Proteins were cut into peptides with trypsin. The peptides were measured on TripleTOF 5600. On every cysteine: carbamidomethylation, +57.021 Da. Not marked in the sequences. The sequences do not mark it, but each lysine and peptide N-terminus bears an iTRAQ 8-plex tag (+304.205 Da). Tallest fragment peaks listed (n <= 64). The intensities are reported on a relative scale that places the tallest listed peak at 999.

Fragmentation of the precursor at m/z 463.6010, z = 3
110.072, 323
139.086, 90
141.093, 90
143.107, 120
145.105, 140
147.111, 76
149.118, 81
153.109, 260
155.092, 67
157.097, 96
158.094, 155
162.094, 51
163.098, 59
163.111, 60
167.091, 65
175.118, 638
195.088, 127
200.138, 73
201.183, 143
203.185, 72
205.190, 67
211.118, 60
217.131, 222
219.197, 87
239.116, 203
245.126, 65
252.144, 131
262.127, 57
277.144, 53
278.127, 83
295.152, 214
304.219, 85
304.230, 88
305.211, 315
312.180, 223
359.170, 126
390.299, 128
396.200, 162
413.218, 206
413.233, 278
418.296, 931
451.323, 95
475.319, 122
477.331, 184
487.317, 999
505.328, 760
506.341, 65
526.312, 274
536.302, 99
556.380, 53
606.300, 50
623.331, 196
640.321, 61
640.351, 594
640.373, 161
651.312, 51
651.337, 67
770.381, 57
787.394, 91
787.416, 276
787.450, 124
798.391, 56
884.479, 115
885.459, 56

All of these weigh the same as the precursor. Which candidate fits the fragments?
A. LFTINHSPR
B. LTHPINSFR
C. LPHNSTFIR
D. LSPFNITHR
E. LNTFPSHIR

Which one? D, LSPFNITHR. b and y ions that find a matching peak: 2 for A, 2 for B, 3 for C, 9 for D and 2 for E.

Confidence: very strong, 99%
Peak assignments: 175.12 [y1]; 312.18 [y2]; 413.23 [y3]; 526.31 [y4]; 640.35 [y5]; 787.42 [y6]; 884.48 [y7]; 418.30 [b1]; 505.33 [b2]; 158.09 [y1-17]; 295.15 [y2-17]; 396.20 [y3-17]; 623.33 [y5-17]; 770.38 [y6-17]; 487.32 [b2-18]; 390.30 [a1]; 477.33 [a2]; 211.12 [int. TH-28]; 217.13 [int. PF-28]; 239.12 [int. TH]; 245.13 [int. PF]; 359.17 [int. PFN]; 110.07 [imm H]; 305.21 [tag ion]